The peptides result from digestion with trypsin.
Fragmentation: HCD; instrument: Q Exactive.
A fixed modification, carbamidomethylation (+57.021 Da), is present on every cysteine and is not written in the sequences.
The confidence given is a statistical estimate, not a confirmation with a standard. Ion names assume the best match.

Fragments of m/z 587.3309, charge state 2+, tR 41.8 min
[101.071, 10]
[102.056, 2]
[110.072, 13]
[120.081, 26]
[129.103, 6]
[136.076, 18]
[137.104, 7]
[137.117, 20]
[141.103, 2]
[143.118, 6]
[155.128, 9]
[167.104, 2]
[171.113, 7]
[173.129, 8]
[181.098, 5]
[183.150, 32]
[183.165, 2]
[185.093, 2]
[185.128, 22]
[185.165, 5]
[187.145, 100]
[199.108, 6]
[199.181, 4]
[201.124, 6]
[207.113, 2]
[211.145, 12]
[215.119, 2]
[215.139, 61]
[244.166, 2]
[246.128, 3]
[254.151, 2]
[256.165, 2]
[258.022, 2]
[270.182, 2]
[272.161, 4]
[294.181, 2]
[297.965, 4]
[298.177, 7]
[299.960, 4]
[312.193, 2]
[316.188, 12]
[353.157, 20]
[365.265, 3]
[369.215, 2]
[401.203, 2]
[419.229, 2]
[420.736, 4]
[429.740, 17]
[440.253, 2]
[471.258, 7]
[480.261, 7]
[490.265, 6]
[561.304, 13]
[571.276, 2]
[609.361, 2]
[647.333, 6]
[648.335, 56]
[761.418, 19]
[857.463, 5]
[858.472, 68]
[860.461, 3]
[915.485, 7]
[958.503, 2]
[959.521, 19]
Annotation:
136.076  imm. Y
171.113  int. TP-CO
173.129  int. IS-CO
181.098  int. TP-H2O
183.150  int. PI-CO
185.128  y1
187.145  a2
199.108  int. TP
201.124  int. IS
211.145  int. PI
215.139  b2
254.151  int. ISA-H2O
256.165  y2
272.161  int. ISA
294.181  int. LTP-H2O
298.177  b3-H2O
312.193  int. LTP
316.188  b3
369.215  int. PISA
419.229  y3
420.736  y8-H2O++
429.740  y8++
440.253  int. PISAA
471.258  y9-H2O++
480.261  y9++
490.265  y4
561.304  y5
648.335  y6
761.418  y7
858.472  y8
959.521  y9
What it could be:
  TLTPISAAYAR(+10) (firm, 99%)
Theoretical neutral mass: 1172.6429 Da
Intensity explained: 74%
Protein match: Bifunctional purine biosynthesis protein ATIC (ATIC, P31939)
Location: 295-305